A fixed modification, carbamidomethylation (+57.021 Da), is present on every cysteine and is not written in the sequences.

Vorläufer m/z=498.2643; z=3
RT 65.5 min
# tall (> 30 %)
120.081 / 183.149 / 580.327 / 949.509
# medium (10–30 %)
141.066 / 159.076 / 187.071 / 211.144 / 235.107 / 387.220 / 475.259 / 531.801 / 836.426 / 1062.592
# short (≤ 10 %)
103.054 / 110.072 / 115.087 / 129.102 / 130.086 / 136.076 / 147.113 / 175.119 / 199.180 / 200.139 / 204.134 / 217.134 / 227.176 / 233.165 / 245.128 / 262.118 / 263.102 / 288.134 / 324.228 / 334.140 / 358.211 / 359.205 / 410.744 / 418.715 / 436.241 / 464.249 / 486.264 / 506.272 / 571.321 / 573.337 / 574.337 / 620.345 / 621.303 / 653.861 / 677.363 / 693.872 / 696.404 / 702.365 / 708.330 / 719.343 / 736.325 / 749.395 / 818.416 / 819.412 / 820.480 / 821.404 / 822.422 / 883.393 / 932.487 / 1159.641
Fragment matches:
- immonium F, 120.08
- y(1)-18, 129.10
- y(1)-17, 130.09
- immonium Y, 136.08
- y(1), 147.11
- a(2), 159.08
- internal PI-28, 183.15
- b(2), 187.07
- internal IL-28, 199.18
- y(2), 204.13
- internal PI, 211.14
- internal FP-28, 217.13
- internal IL, 227.18
- internal DF-28, 235.11
- internal FP, 245.13
- internal DF, 263.10
- internal PIL, 324.23
- b(3), 334.14
- internal FPI, 358.21
- y(10)^3, 387.22
- y(7)^2, 418.72
- y(11)^3, 436.24
- y(4), 464.25
- y(8)^2, 475.26
- internal LSER, 486.26
- y(9)^2, 531.80
- y(10)-18^2, 571.32
- y(10)^2, 580.33
- y(5), 620.35
- y(11)^2, 653.86
- internal PILSER, 696.40
- y(12)-18^2, 702.37
- y(6), 749.40
- y(7)-18, 818.42
- y(7), 836.43
- y(8)-17, 932.49
- y(8), 949.51
- y(9), 1062.59
- y(10), 1159.64
Ranking:
1) ADFPILSERPYGK	secure, 99%
Formula: C69H105N17O20 | Bonds covered: 10 of 12 | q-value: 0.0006 | From protein: Cysteine desulfurase (EHO51_06795, A0A3G8M3C7) | Position in protein: 18-30 | Order taken from the database: A1-D2, P10-Y11

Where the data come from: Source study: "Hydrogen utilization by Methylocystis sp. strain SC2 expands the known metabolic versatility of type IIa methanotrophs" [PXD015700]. Sample from Methylocystis hydrogenophila. Cleavage enzyme: trypsin. Spectrometer: Q Exactive.